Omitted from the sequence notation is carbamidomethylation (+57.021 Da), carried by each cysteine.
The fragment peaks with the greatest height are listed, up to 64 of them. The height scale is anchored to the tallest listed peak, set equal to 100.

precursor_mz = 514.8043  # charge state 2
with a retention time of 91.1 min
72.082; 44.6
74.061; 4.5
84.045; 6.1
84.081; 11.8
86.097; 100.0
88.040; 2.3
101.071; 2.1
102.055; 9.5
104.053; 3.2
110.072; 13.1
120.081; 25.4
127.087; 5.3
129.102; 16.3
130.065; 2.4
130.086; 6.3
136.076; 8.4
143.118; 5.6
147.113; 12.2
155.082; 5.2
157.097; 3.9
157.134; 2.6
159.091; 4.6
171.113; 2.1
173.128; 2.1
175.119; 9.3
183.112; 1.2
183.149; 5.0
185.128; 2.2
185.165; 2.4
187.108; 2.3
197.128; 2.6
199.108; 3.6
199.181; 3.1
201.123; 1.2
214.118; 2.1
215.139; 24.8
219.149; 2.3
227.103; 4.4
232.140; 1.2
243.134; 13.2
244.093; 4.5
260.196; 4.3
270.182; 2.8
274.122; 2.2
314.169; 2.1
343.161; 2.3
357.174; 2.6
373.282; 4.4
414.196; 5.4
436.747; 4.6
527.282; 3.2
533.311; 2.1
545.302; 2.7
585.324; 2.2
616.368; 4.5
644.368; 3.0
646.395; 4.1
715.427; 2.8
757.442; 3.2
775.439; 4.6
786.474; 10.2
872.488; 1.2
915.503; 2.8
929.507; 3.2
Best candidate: LEAVNELLK [0.99]
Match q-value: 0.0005 | Source protein: AMP-activated protein kinase glycogen-binding domain-containing protein (LOC100795997, I1MZE0) | Taxon: Glycine max | Measured neutral mass: 1027.594 Da | Order not fixed by the main ion series: none
Peak annotations:
72.082; 44.6 = imm V
74.061; 4.5 = unknown
84.045; 6.1 = imm E-18
84.081; 11.8 = imm K-17
86.097; 100.0 = imm L/I
88.040; 2.3 = unknown
101.071; 2.1 = unknown
102.055; 9.5 = imm E
104.053; 3.2 = unknown
110.072; 13.1 = unknown
120.081; 25.4 = unknown
127.087; 5.3 = unknown
129.102; 16.3 = y(1)-18
130.065; 2.4 = unknown
130.086; 6.3 = y(1)-17
136.076; 8.4 = unknown
143.118; 5.6 = internal AV-28
147.113; 12.2 = y(1)
155.082; 5.2 = unknown
157.097; 3.9 = unknown
157.134; 2.6 = unknown
159.091; 4.6 = unknown
171.113; 2.1 = internal AV
173.128; 2.1 = unknown
175.119; 9.3 = unknown
183.112; 1.2 = unknown
183.149; 5.0 = unknown
185.128; 2.2 = unknown
185.165; 2.4 = unknown
187.108; 2.3 = unknown
197.128; 2.6 = unknown
199.108; 3.6 = unknown
199.181; 3.1 = unknown
201.123; 1.2 = unknown
214.118; 2.1 = internal VN
215.139; 24.8 = a(2)
219.149; 2.3 = unknown
227.103; 4.4 = unknown
232.140; 1.2 = unknown
243.134; 13.2 = b(2)
244.093; 4.5 = internal NE
260.196; 4.3 = y(2)
270.182; 2.8 = unknown
274.122; 2.2 = unknown
314.169; 2.1 = b(3)
343.161; 2.3 = internal VNE
357.174; 2.6 = internal NEL
373.282; 4.4 = y(3)
414.196; 5.4 = internal EAVN
436.747; 4.6 = unknown
527.282; 3.2 = b(5)
533.311; 2.1 = unknown
545.302; 2.7 = unknown
585.324; 2.2 = unknown
616.368; 4.5 = y(5)
644.368; 3.0 = unknown
646.395; 4.1 = unknown
715.427; 2.8 = y(6)
757.442; 3.2 = unknown
775.439; 4.6 = unknown
786.474; 10.2 = y(7)
872.488; 1.2 = unknown
915.503; 2.8 = y(8)
929.507; 3.2 = unknown

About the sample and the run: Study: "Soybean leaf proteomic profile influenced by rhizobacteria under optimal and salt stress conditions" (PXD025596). Sample species: Glycine max. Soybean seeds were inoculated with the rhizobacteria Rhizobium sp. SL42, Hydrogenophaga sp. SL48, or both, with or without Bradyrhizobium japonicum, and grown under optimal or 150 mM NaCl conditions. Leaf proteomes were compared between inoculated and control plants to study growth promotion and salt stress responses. Sample details: material: leaf; setting: growth chamber, vermiculite; time: 28 days after planting. Digestion was done with trypsin. Instrument | Q Exactive HF.